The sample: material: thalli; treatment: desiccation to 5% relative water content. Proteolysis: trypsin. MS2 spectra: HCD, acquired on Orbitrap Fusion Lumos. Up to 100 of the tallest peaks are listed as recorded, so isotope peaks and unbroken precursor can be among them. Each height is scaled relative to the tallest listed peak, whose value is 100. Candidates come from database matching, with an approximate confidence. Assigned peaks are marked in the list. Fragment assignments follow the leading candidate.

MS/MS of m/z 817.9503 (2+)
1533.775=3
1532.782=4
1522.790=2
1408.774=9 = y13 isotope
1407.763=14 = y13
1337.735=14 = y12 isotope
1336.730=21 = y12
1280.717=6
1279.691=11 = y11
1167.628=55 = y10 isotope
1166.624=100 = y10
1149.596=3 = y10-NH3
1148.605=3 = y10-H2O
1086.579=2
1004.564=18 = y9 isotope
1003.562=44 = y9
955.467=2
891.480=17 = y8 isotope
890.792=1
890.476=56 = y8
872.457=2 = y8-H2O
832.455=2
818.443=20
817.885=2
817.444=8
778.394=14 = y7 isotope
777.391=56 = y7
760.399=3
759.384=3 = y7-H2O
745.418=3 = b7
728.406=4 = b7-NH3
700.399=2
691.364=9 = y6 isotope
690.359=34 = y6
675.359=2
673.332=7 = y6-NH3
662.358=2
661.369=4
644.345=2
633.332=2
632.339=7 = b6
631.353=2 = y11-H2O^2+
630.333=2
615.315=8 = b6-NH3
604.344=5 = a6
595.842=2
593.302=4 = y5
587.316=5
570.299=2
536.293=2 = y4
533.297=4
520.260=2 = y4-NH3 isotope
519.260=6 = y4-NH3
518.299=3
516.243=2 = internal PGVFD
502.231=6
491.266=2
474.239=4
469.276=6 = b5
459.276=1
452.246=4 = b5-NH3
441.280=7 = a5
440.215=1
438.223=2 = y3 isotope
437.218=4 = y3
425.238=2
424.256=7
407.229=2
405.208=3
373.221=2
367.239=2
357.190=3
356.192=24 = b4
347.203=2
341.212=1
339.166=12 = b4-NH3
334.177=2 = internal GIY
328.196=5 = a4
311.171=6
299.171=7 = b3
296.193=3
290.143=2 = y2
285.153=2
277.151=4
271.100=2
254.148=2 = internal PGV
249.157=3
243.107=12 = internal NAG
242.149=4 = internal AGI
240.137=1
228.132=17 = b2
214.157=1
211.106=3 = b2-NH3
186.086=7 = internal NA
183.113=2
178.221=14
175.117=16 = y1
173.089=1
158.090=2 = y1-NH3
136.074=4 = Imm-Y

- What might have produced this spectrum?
  INAGIYLLSPGVFDR - confident, 99%

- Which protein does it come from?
  Uncharacterized protein (I4F81_007664, A0ACC3C486, Pyropia yezoensis), residues 169 to 183.